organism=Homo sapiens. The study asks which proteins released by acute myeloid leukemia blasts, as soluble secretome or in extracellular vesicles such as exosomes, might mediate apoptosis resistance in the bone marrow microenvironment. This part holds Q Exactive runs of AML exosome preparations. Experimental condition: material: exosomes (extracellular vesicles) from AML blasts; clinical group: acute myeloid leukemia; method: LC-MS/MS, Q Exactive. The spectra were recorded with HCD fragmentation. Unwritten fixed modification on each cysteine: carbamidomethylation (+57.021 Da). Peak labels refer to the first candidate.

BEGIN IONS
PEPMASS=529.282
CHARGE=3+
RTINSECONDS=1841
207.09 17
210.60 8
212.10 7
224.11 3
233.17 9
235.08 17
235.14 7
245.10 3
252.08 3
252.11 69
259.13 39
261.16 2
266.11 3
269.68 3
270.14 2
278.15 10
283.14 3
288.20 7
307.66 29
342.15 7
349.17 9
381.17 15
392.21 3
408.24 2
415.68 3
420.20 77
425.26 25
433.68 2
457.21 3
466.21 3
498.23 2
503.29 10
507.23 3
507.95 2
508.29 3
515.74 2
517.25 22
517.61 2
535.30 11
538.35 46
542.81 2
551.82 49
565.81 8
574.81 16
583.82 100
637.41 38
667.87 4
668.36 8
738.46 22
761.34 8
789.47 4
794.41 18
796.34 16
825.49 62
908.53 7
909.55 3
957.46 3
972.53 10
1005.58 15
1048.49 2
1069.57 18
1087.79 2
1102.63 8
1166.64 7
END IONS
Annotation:
ion	m/z
y2 +IR	288.20
y3 +H	425.26
y4 +I	538.35
y4 2+	269.68
y5 +V	637.41
y6 +T	738.46
y7 +S	825.49
y8 +M[+15.9949]	972.53
y9 +P	1069.57
y9 2+	535.30
y10 +P	1166.64
y10 2+	583.82
y12 2+ +PA	667.87
b2 +HN	252.11
b4 +PA	420.20
b4 2+	210.60
b5 +P	517.25
b5 2+	259.13
b6 2+ +P	307.66
b7 +M[+15.9949]	761.34
b7 2+	381.17
b10 +STV	1048.49
y3-NH3	408.24
y4-NH3 2+	261.16
y8-CH4SO	908.53
y9-CH4SO	1005.58
y9-CH4SO 2+	503.29
y10-CH4SO	1102.63
y10-CH4SO 2+	551.82
y10-H2O 2+	574.81
b2-NH3	235.08
b8-H2O 2+	415.68
b9-H2O 2+	466.21
b10-H2O 2+	515.74
a2	224.11
a4	392.21
p-CH4SO 3+	507.95
NP internal	212.10
PM[+15.9949] internal	245.10
NPA internal	283.14
PPM[+15.9949] internal	342.15
Possible peptides:
* HNPAPPM[+15.9949]STVIHIR | very strong
Modified residues: oxidation on M7
Elemental formula: C69H112N22O19S
Monoisotopic mass: 1584.8195 Da
Explained intensity: 85%
Cleavages seen: 10 of 13
From protein: Interferon-induced transmembrane protein 2 (IFITM2, Q01629)
Neutral mass: 1584.824 Da